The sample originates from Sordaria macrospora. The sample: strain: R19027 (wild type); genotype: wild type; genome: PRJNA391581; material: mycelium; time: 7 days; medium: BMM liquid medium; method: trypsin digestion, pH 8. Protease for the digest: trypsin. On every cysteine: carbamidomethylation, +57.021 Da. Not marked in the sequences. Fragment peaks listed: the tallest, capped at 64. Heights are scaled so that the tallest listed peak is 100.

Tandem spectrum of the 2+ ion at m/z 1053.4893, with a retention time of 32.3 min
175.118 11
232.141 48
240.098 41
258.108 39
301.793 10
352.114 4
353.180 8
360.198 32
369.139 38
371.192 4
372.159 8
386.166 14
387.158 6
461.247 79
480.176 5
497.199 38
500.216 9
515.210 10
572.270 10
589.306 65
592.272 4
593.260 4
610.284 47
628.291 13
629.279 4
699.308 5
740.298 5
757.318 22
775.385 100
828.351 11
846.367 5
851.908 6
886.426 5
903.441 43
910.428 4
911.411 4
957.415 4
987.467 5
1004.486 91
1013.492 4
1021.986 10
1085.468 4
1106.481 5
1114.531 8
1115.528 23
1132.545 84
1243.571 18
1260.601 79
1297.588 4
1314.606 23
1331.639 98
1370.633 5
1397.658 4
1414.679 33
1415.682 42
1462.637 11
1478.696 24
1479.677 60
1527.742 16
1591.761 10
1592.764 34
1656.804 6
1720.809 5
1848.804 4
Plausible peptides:
  EQEQLM(ox)AQQTQWQTQGR: 0.99
Molecular formula: C86H136N28O32S | Calculated monoisotopic mass: 2104.9596 Da | Bond coverage: 14 of 16 | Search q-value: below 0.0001 | Protein match: Cytoskeleton assembly control protein SLA2 (SMACR_05400, A0A8S8ZMF4) | Position in protein: 364-380 | Precursor neutral mass: 2104.964 Da | Order not fixed by the main ion series: E1-Q2, E3-Q4
Ion assignments: 175.118 y1+, 232.141 y2+, 240.098 b2-H2O+, 258.108 b2+, 353.180 internal EQL-H2O, 360.198 y3+, 369.139 b3-H2O+, 371.192 internal EQL, 386.166 internal QEQ, 461.247 y4+, 497.199 b4-H2O+, 515.210 b4+, 572.270 y5-NH3+, 589.306 y5+, 610.284 b5-H2O+, 628.291 b5+, 757.318 b6-H2O+, 775.385 y6+, 828.351 b7-H2O+, 846.367 b7+, 851.908 y14-NH3++, 886.426 y7-NH3+, 903.441 y7+, 910.428 b8-CH4SO+, 987.467 y8-NH3+, 1004.486 y8+, 1085.468 b9-NH3+, 1114.531 y9-H2O+, 1115.528 y9-NH3+, 1132.545 y9+, 1243.571 y10-NH3+, 1260.601 y10+, 1314.606 y11-NH3+, 1331.639 y11+, 1414.679 y12-CH4SO+, 1415.682 y12-CH4SO+ isotope, 1478.696 y12+, 1591.761 y13+